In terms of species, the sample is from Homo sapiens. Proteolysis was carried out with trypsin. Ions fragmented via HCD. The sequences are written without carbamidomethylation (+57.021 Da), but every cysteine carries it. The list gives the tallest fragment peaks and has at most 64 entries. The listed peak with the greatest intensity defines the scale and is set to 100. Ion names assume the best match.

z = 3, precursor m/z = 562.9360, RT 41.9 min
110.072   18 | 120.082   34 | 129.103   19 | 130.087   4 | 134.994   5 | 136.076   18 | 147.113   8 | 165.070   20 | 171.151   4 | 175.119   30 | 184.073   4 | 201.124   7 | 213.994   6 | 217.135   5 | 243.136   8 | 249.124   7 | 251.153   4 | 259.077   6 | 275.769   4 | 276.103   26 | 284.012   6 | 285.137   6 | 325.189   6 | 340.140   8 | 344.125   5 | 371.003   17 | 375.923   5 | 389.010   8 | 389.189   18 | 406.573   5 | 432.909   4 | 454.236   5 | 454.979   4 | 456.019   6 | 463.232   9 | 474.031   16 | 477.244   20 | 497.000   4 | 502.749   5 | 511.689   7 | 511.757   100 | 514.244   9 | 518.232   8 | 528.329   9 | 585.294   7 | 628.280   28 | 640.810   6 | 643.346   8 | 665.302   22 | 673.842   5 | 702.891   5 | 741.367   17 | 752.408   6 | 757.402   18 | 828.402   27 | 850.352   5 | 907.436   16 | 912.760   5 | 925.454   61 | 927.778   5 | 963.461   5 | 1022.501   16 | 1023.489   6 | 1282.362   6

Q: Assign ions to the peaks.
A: y1 at 175.119, y4 at 514.244, y5 at 628.280, y6 at 741.367, y7 at 828.402, y8 at 925.454, y8++ at 463.232, y9 at 1022.501, y9++ at 511.757, y10++ at 585.294, b2 at 276.103, b3 at 389.189, b4 at 518.232, b5 at 665.302, y8-H2O at 907.436, y9-H2O++ at 502.749, y11-H2O++ at 640.810, b2-NH3 at 259.077, b3-CH4SO at 325.189, b4-CH4SO at 454.236, internal SL at 201.124, internal LE at 243.136, immonium H at 110.072, immonium F at 120.082

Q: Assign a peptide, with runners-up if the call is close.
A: M[+15.9949]QLEFPPSLNSHDR 99%

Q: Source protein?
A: DNA-binding protein SMUBP-2 (IGHMBP2, P38935), residues 742 to 755.

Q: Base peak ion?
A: Ion: y9++. m/z: 511.757. Corresponds to the last 9 residues (PPSLNSHDR), charge 2+.

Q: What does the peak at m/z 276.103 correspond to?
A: The ion at m/z 276.103 is b2, corresponding to the first 2 residues (MQ), charge 1+.